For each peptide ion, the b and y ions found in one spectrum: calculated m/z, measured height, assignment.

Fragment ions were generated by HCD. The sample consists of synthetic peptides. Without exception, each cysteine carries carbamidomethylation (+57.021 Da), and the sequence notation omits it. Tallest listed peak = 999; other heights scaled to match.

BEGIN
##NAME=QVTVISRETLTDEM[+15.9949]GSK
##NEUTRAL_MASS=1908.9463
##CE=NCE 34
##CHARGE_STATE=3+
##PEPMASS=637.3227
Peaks
147.113; 684 [y1+] / 228.134; 390 [b2+] / 234.145; 345 [y2+] / 291.166; 557 [y3+] / 329.182; 101 [b3+] / 392.163; 52 [y7++] /
438.202; 242 [y4+] / 567.244; 319 [y5+] / 641.801; 56 [y11++] / 682.271; 172 [y6+] / 685.317; 589 [y12++] / 741.859; 999 [y13++] /
783.319; 349 [y7+] / 791.393; 336 [y14++] / 841.917; 971 [y15++] / 882.428; 91 [b16++]
END

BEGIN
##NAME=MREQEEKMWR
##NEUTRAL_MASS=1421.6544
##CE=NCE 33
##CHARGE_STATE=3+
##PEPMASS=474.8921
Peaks
175.119; 291 [y1+] / 209.099; 5 [b3++] / 246.623; 23 [y3++] / 273.129; 43 [b4++] / 288.149; 66 [b2+] / 310.671; 117 [y4++] /
337.650; 49 [b5++] / 361.198; 429 [y2+] / 375.192; 85 [y5++] / 417.191; 104 [b3+] / 439.713; 38 [y6++] / 466.219; 21 [b7++] /
492.239; 999 [y3+] / 503.742; 11 [y7++] / 531.739; 51 [b8++] / 545.250; 273 [b4+] / 568.264; 14 [y8++] / 620.334; 354 [y4+] /
624.779; 18 [b9++] / 674.293; 424 [b5+] / 749.376; 141 [y5+] / 803.335; 277 [b6+] / 878.419; 49 [y6+] / 931.430; 52 [b7+]
END

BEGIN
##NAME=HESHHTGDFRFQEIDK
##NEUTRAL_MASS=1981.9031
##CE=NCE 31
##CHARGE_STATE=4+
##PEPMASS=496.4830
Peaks
147.113; 318 [y1+] / 246.104; 22 [b4++] / 262.140; 217 [y2+] / 267.109; 243 [b2+] / 314.633; 190 [b5++] / 354.141; 81 [b3+] /
365.157; 123 [b6++] / 375.224; 71 [y3+] / 393.668; 32 [b7++] / 451.181; 338 [b8++] / 491.200; 395 [b4+] / 493.889; 52 [b12+++] /
498.244; 285 [y12+++] / 504.266; 19 [y4+] / 536.903; 185 [b13+++] / 541.785; 999 [y8++] / 543.930; 21 [y13+++] / 572.941; 24 [y14+++] /
574.597; 43 [b14+++] / 612.940; 276 [b15+++] / 615.955; 68 [y15+++] / 627.809; 214 [y10++] / 678.333; 502 [y11++] / 740.329; 24 [b12++] /
746.863; 68 [y12++] / 779.393; 18 [y6+] / 804.851; 131 [b13++]
END